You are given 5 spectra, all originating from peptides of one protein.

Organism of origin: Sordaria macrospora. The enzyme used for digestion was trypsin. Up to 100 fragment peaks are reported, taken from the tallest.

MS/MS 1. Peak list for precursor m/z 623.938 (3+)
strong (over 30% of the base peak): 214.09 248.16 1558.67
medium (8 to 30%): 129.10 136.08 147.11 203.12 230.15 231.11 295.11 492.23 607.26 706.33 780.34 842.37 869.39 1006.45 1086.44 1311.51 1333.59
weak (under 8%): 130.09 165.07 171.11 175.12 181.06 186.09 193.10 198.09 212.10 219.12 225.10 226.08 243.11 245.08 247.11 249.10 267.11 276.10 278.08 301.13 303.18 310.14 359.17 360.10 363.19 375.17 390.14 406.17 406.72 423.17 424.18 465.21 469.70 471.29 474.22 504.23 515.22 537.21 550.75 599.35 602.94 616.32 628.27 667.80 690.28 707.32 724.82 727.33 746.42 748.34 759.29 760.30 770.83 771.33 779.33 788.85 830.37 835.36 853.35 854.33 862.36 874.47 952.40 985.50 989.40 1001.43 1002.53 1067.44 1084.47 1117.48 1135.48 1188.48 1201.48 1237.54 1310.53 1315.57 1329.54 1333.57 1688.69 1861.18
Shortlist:
1. FM(+15.99)QNPTEHYVDEDTK | very strong
Marked peaks: y1-NH3+ (130.09), immonium Y (136.08), y1+ (147.11), int. NP (212.10), y2-H2O+ (230.15), b2-CH4SO+ (231.11), int. QN (243.11), int. DE (245.08), y2+ (248.16), int. EH-H2O (249.10), int. EH (267.11), int. M(+15.99)Q (276.10), b2+ (295.11), int. HY (301.13), b3-CH4SO+ (359.17), int. DED (360.10), y3+ (363.19), int. M(+15.99)QN (390.14), b3+ (423.17), int. PTEH (465.21), y4-H2O+ (474.22), y4+ (492.23), b4+ (537.21), y5+ (607.26), int. PTEHY (628.27), y6+ (706.33), y13-H2O++ (779.33), b14-H2O++ (853.35), b14++ (862.36), y7+ (869.39), b8+ (1001.43), y8+ (1006.45), y9-H2O+ (1117.48), y9+ (1135.48), y11-H2O+ (1315.57), y11+ (1333.59), y13-NH3+ (1558.67)
Probable second peptide in the scan: M(+15.99)VQQFGAPGAVK, charge 2, m/z 624.82; its peaks: b2+ (247.11), b3+ (375.17), y5+ (471.29), y7+ (599.35), b6+ (707.32), y8+ (746.42)

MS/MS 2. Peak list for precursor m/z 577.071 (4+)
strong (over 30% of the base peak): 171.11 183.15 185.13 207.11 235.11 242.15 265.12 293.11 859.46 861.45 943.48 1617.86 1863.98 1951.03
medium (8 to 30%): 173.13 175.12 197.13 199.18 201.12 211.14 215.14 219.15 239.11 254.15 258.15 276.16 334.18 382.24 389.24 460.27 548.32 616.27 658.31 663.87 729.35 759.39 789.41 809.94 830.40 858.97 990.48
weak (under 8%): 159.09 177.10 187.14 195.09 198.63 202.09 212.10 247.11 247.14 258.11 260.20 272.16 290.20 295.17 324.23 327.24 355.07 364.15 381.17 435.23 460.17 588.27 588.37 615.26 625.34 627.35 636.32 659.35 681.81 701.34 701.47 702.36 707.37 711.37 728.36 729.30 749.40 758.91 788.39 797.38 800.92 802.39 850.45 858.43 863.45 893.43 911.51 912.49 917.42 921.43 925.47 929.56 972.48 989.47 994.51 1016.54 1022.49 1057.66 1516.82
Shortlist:
1. GLAISFVTTDQDKEVLKAIEK | very strong
Marked peaks: b2+ (171.11), b3+ (242.15), int. AIS-H2O (254.15), y2-H2O+ (258.15), int. AIS (272.16), y2+ (276.16), int. SFV (334.18), y3+ (389.24), y4+ (460.27), y5+ (588.37), y6+ (701.47), y13++ (758.91), y14-NH3++ (800.92), b16-H2O++ (850.45), y15++ (858.97), b16++ (859.46), y8+ (929.56), y9+ (1057.66), y13+ (1516.82), y14+ (1617.86), y16+ (1863.98), y17+ (1951.03)

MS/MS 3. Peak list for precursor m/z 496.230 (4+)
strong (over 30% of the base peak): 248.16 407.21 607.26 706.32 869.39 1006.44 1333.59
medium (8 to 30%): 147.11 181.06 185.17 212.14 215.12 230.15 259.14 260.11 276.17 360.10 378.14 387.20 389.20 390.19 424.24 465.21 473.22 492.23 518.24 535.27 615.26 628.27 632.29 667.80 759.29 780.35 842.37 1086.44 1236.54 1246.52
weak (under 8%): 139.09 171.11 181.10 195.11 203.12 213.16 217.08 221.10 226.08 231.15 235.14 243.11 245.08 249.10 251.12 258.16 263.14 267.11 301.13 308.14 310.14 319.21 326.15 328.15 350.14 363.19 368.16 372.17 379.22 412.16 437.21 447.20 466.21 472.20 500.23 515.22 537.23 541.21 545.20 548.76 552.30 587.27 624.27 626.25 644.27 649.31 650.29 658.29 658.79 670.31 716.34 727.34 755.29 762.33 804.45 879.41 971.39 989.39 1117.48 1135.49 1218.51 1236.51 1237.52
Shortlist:
1. KFMQNPTEHYVDEDTK | very strong
Marked peaks: y1+ (147.11), int. DT (217.08), y2-H2O+ (230.15), y2-H2O+ M+1 (231.15), int. YV-CO (235.14), int. QN (243.11), int. DE (245.08), y2+ (248.16), int. EH-H2O (249.10), b2-H2O+ (258.16), b2-NH3+ (259.14), int. MQ (260.11), int. YV (263.14), int. EH (267.11), b2+ (276.17), int. HY (301.13), int. PTE-H2O (310.14), int. PTE (328.15), int. TEH-H2O (350.14), int. DED (360.10), y3+ (363.19), int. TEH (368.16), a3+ (379.22), b3-H2O+ (389.20), b3-NH3+ (390.19), b3+ (407.21), int. PTEH (465.21), y4+ (492.23), int. HYVD (515.22), b4-NH3+ (518.24), b4+ (535.27), y5+ (607.26), int. PTEHY (628.27), b5-NH3+ (632.29), b5+ (649.31), y11-H2O++ (658.29), y11-NH3++ (658.79), y6+ (706.32), int. PTEHYV (727.34), y7+ (869.39), y8+ (1006.44), y9-H2O+ (1117.48), y9+ (1135.49), y10+ (1236.54), y11+ (1333.59)

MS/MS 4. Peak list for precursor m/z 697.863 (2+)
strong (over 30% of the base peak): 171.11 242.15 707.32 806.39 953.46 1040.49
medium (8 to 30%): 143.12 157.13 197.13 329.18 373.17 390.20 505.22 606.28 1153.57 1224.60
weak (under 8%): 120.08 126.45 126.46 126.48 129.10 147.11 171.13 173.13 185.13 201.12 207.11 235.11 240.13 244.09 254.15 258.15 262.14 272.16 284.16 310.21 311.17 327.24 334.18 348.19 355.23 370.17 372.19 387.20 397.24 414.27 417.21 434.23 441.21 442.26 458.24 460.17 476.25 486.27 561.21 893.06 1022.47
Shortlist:
1. GLAISFVTTDQDK | very strong
Marked peaks: immonium F (120.08), y1-H2O+ (129.10), a2+ (143.12), y1+ (147.11), int. LA-CO (157.13), b2+ (171.11), int. IS-CO (173.13), int. LA (185.13), int. IS (201.12), int. SF-CO (207.11), int. SF (235.11), b3+ (242.15), int. DQ (244.09), int. AIS-H2O (254.15), y2+ (262.14), int. AIS (272.16), a4+ (327.24), int. SFV (334.18), int. ISF (348.19), b4+ (355.23), y3-H2O+ (372.19), y3-NH3+ (373.17), y3+ (390.20), a5+ (414.27), b5+ (442.26), int. TDQD (460.17), y4+ (505.22), y5+ (606.28), y6+ (707.32), y7+ (806.39), y8+ (953.46), y9+ (1040.49), y10+ (1153.57)

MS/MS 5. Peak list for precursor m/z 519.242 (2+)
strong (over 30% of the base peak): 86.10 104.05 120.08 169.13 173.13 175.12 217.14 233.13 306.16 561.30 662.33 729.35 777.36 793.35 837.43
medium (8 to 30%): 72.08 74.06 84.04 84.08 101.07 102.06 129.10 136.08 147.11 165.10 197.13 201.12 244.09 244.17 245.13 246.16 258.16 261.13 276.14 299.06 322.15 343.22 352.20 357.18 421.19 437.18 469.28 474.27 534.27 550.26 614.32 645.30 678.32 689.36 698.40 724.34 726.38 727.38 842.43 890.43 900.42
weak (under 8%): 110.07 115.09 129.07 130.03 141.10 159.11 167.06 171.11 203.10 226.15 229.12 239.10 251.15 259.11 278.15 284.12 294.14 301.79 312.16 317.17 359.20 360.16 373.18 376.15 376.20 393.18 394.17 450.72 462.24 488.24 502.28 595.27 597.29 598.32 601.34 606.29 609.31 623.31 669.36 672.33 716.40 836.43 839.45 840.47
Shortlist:
1. M(+15.99)LDQIDMR | very strong
Marked peaks: immonium Q-NH3 (84.04), immonium L/I (86.10), immonium Q (101.07), immonium M (104.05), y1+ (175.12), b2-CH4SO+ (197.13), a2+ (233.13), b2+ (261.13), y2+ (306.16), b3-CH4SO+ (312.16), int. LDQ (357.18), int. IDM (360.16), b3+ (376.15), y3+ (421.19), y4+ (534.27), y5-NH3+ (645.30), y5+ (662.33), y6+ (777.36), y7+ (890.43)

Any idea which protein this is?
ATP-dependent RNA helicase SUB2 (SMACR_05233, A0A8S8ZT97).

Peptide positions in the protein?
MLDQIDMR (208-215), KFMQNPTEHYVDEDTK (248-263), FMQNPTEHYVDEDTK (249-263), GLAISFVTTDQDK (392-404), GLAISFVTTDQDKEVLKAIEK (392-412).

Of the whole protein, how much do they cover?
45 of its 434 residues (10%).